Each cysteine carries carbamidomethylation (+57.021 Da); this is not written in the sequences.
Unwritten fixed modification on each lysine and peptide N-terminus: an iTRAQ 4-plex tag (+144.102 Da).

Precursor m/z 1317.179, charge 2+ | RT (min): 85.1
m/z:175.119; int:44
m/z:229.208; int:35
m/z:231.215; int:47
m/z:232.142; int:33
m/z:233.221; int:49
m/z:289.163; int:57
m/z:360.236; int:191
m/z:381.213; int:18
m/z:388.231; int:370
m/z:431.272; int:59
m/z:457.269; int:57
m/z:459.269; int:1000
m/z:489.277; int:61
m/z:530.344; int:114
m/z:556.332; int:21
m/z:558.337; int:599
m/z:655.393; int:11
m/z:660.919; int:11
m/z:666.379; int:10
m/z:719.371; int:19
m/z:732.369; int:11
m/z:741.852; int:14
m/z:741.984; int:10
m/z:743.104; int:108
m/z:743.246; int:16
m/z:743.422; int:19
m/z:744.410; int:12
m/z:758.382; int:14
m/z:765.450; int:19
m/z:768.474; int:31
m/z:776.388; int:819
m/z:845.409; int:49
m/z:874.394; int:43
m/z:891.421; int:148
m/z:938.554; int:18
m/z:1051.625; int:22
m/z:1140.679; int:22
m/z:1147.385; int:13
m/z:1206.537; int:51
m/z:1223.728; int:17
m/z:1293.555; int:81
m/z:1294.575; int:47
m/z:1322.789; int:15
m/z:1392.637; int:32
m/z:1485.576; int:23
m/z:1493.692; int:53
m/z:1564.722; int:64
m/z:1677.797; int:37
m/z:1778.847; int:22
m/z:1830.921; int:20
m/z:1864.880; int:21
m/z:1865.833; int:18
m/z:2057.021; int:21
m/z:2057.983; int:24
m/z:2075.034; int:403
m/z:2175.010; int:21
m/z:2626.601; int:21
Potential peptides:
1. SGVAVPLSTIATVSWEN[Deamidated]GTEQSVR (confidence 99%)
Formula: C111[13C]3H185N30[15N]O40; Matched intensity: 76%; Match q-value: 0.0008; Measured neutral mass: 2632.343 Da
What each peak is: 175.119 is y1, 232.142 is b1, 289.163 is b2, 360.236 is a3, 388.231 is b3, 431.272 is a4, 459.269 is b4, 489.277 is y4, 530.344 is a5, 558.337 is b5, 655.393 is b6, 719.371 is y6, 758.382 is y7-H2O, 768.474 is b7, 776.388 is y7, 874.394 is y8-NH3, 891.421 is y8, 938.554 is b9-H2O, 1051.625 is b10-H2O, 1140.679 is b11, 1206.537 is y10, 1322.789 is b13-H2O, 1392.637 is y12, 1493.692 is y13, 1564.722 is y14, 1677.797 is y15, 1778.847 is y16

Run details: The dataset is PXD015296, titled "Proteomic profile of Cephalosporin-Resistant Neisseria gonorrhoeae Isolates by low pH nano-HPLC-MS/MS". Sample source (organism): Neisseria gonorrhoeae. Sample details: material: cells; medium: GC agar; time: 20 h growth; extract: whole-cell lysate, tryptic peptides; itraq channels: reference strain ATCC 49226 (114) and three cephalosporin-resistant clinical isolates (115, 116, 117). Proteins were subjected to digestion with trypsin. Note that the instrument was Q Exactive.